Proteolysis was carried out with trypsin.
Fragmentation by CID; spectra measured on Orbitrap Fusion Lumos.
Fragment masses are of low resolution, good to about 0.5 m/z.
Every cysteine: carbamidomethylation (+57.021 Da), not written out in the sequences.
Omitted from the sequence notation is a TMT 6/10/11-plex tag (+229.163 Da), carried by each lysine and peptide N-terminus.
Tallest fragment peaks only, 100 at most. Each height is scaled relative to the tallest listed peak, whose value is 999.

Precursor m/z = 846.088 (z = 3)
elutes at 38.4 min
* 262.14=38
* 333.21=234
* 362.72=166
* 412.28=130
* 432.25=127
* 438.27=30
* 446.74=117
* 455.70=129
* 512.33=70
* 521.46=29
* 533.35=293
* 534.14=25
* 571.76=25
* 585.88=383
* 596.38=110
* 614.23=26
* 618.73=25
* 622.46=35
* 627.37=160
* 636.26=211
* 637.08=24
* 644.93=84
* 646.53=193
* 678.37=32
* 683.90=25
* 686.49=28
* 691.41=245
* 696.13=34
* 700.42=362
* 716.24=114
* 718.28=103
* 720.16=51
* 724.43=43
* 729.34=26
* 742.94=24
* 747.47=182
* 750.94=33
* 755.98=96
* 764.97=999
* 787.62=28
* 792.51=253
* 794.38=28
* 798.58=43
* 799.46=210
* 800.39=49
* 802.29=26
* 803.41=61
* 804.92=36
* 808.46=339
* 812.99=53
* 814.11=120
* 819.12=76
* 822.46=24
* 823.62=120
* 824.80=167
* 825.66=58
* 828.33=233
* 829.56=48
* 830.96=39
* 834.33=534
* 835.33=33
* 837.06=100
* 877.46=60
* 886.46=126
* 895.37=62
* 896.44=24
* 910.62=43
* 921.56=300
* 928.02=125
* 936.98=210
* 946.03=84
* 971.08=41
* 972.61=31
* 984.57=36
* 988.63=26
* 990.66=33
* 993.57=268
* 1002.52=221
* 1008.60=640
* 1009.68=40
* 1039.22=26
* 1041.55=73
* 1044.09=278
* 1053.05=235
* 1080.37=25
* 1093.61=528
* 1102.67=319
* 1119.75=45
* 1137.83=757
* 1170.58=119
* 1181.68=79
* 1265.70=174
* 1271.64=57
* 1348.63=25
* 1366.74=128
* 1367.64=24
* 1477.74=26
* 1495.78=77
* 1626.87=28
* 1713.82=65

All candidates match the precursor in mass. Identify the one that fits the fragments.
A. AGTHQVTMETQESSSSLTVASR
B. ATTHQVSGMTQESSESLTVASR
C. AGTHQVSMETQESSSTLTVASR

C = AGTHQVSMETQESSSTLTVASR. Compare the matched b and y ions: 19 for A, 17 for B and 41 for C.

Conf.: 0.99
Explained peaks: 262.14: y2+ | 333.21: y3+ | 362.72: b5++ | 412.28: b6++ | 432.25: y4+ | 455.70: b7++ | 521.46: b8++ | 533.35: y5+ | 585.88: b9++ | 596.38: b4+ | 636.26: b10++ | 646.53: y6+ | 683.90: y13++ | 691.41: b11-H2O++ | 700.42: b11++ | 724.43: b5+ | 747.47: y7+ | 755.98: b12-H2O++ | 764.97: b12++ | 799.46: b13-H2O++ | 808.46: b13++ | 814.11: y15++ | 823.62: b6+ | 834.33: y8+ | 835.33: y8+ isotope | 886.46: b15-H2O++ | 895.37: b15++ | 910.62: b7+ | 921.56: y9+ | 936.98: b16-H2O++ | 946.03: b16++ | 971.08: y18++ | 990.66: y10-H2O+ | 993.57: b17-H2O++ | 1002.52: b17++ | 1008.60: y10+ | 1009.68: y10+ isotope | 1041.55: b8+ | 1044.09: b18-H2O++ | 1053.05: b18++ | 1093.61: b19-H2O++ | 1102.67: b19++ | 1137.83: b20++ or y11+ | 1170.58: b9+ | 1181.68: b21++ | 1265.70: y12+ | 1271.64: b10+ | 1366.74: y13+ | 1367.64: y13+ isotope | 1477.74: y14-H2O+ | 1495.78: y14+ | 1626.87: y15+ | 1713.82: y16+